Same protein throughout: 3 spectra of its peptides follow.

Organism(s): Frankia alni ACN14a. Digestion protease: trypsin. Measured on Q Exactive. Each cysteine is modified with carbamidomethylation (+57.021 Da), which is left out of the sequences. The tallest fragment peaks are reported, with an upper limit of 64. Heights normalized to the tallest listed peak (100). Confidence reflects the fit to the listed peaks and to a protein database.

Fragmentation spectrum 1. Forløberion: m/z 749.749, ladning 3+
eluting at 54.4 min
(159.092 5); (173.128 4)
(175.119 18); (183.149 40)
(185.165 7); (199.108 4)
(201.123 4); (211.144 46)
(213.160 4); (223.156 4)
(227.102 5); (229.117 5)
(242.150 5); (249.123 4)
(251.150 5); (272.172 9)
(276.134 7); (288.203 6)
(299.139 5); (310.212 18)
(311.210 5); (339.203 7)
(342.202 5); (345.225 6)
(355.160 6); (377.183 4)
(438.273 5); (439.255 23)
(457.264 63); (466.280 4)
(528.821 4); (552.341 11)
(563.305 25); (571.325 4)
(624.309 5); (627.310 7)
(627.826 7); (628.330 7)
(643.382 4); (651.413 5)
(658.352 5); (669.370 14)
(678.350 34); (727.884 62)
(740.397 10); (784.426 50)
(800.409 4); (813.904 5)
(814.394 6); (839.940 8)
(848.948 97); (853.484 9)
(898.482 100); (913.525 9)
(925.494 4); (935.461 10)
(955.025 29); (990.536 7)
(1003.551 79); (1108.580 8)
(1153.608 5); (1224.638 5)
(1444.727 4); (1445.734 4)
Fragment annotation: 175.119 y1 +R; 345.225 y3 +VA; 571.325 y5 +PE; 658.352 y6 +S; 913.525 y8 +VR; 457.264 y8^2; 563.305 y10^2 +PD; 627.826 y11^2 +E; 678.350 y12^2 +T; 727.884 y13^2 +V; 784.426 y14^2 +I; 848.948 y15^2 +E; 898.482 y16^2 +V; 955.025 y17^2 +L; 1003.551 y18^2 +P; 669.370 y18^3; 242.150 b3 +AGI; 339.203 b4 +P; 1108.580 y10-NH3; 839.940 y15-H2O^2; 311.210 a4; 173.128 internal VT-CO; 183.149 internal IP-CO; 185.165 internal LV-CO; 199.108 internal EP-CO; 201.123 internal VT; 211.144 internal IP; 213.160 internal LV; 227.102 internal EP; 229.117 internal VE; 310.212 internal PLV; 342.202 internal LVE; 439.255 internal PLVE; 552.341 internal PLVEI; 628.330 y11^2+i
Interpretation: AGIPLVEIVTEPDVRSPEVAR
Chance of being right: 0.99

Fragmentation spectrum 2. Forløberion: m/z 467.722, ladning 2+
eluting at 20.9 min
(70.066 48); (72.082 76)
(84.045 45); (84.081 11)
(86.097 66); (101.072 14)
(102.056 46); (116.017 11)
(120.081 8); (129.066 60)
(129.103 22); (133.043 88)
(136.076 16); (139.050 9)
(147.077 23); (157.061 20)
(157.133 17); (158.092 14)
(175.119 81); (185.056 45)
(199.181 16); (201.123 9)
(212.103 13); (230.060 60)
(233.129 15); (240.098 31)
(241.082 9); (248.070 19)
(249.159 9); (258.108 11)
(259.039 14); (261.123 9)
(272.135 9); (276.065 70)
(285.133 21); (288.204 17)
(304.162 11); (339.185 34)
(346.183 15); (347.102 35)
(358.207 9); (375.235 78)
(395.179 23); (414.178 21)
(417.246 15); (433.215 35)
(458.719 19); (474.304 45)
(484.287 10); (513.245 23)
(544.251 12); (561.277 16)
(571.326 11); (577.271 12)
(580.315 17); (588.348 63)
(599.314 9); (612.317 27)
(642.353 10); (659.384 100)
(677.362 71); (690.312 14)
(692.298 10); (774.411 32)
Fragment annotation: 175.119 y1 +R; 288.204 y2 +L; 375.235 y3 +S; 474.304 y4 +V; 588.348 y5 +N; 659.384 y6 +A; 774.411 y7 +D; 276.065 b2 +CD; 347.102 b3 +A; 158.092 y1-NH3; 358.207 y3-NH3; 642.353 y6-NH3; 133.043 a1; 248.070 a2; 458.719 prec-H2O^2; 201.123 internal SL; 72.082 V immonium; 86.097 L/I immonium
Interpretation: CDANVSLR
Chance of being right: 0.99

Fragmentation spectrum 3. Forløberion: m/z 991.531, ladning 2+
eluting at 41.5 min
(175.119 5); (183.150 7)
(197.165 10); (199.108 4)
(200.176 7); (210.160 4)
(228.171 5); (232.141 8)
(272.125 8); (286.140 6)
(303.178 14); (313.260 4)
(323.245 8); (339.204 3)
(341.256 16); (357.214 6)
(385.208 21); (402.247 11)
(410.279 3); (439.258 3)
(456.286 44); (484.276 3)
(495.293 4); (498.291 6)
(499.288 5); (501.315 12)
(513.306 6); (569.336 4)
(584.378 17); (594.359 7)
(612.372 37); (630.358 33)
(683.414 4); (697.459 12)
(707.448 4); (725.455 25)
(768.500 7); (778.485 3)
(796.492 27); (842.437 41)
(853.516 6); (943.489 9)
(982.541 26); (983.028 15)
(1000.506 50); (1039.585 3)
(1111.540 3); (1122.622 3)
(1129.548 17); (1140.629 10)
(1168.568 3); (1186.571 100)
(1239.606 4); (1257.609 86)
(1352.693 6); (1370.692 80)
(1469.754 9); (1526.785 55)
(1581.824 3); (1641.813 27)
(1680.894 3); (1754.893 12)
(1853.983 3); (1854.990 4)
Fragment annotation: 175.119 y1 +R; 232.141 y2 +G; 303.178 y3 +A; 402.247 y4 +V; 501.315 y5 +V; 630.358 y6 +E; 842.437 y8 +PD; 943.489 y9 +T; 1000.506 y10 +G; 1129.548 y11 +E; 1186.571 y12 +G; 1257.609 y13 +A; 1370.692 y14 +L; 1469.754 y15 +V; 1526.785 y16 +G; 1641.813 y17 +D; 1754.893 y18 +I; 228.171 b2 +KV; 341.256 b3 +I; 456.286 b4 +D; 513.306 b5 +G; 612.372 b6 +V; 725.455 b7 +L; 796.492 b8 +A; 853.516 b9 +G; 1039.585 b11 +EG; 1140.629 b12 +T; 1111.540 y11-H2O; 1168.568 y12-H2O; 1239.606 y13-H2O; 210.160 b2-H2O; 323.245 b3-H2O; 439.258 b4-NH3; 495.293 b5-H2O; 594.359 b6-H2O; 707.448 b7-H2O; 778.485 b8-H2O; 1122.622 b12-H2O; 200.176 a2; 313.260 a3; 584.378 a6; 697.459 a7; 768.500 a8; 199.108 internal TP; 272.125 internal DGV; 286.140 internal IDG; 385.208 internal VIDG
Interpretation: KVIDGVLAGEGTPDEVVAGR
Chance of being right: 0.99

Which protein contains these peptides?
Aspartyl/glutamyl-tRNA(Asn/Gln) amidotransferase subunit B (gatB, Q0RDI4).

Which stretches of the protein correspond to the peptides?
AGIPLVEIVTEPDVRSPEVAR (170-190), CDANVSLR (217-224), KVIDGVLAGEGTPDEVVAGR (418-437).

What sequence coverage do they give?
That is 49 of 505 residues, so 10%.